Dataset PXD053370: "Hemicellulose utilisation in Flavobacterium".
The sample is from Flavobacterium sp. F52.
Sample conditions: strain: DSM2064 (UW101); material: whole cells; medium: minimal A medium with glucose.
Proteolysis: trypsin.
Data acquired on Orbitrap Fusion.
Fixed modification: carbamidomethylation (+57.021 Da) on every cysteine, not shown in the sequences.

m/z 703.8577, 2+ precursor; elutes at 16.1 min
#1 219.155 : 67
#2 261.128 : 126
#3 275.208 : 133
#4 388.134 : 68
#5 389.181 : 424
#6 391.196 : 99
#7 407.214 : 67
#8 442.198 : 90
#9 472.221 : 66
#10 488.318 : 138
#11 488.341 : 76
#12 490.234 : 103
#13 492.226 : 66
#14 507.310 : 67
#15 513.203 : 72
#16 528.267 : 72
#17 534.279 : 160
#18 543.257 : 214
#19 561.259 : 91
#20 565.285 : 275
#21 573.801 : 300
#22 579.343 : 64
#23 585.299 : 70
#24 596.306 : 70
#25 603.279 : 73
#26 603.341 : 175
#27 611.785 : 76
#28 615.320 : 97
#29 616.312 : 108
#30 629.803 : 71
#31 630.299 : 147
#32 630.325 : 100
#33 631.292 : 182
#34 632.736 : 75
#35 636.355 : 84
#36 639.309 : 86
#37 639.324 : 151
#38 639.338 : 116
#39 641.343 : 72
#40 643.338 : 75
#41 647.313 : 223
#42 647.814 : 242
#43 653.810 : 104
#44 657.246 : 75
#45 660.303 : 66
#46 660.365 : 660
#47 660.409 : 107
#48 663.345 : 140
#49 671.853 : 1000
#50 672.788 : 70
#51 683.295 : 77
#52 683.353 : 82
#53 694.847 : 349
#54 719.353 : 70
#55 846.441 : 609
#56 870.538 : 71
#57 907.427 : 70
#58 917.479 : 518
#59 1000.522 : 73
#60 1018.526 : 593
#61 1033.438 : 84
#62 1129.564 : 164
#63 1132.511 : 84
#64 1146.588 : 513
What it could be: {"LM[+15.9949]QTAWGDNVKK": "99%"}
Monoisotopic mass: 1405.7024 Da; Cleavages seen: 10 of 11; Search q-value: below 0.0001; Neutral mass: 1405.701 Da
Identified fragments: b2 at 261.128, y2 at 275.208, b3 at 389.181, b4-18 at 472.221, y4 at 488.318, b4 at 490.234, b5-18 at 543.257, b5 at 561.259, y10-17^2 at 565.285, y10^2 at 573.801, y5 at 603.341, y6-17 at 643.338, y11^2 at 647.313, y11^2 isotope at 647.814, y6 at 660.365, parent-64^2 at 671.853, b6-64 at 683.353, parent-18^2 at 694.847, y7 at 846.441, y8 at 917.479, y9-18 at 1000.522, y9 at 1018.526, b9 at 1033.438, y10-17 at 1129.564, b10 at 1132.511, y10 at 1146.588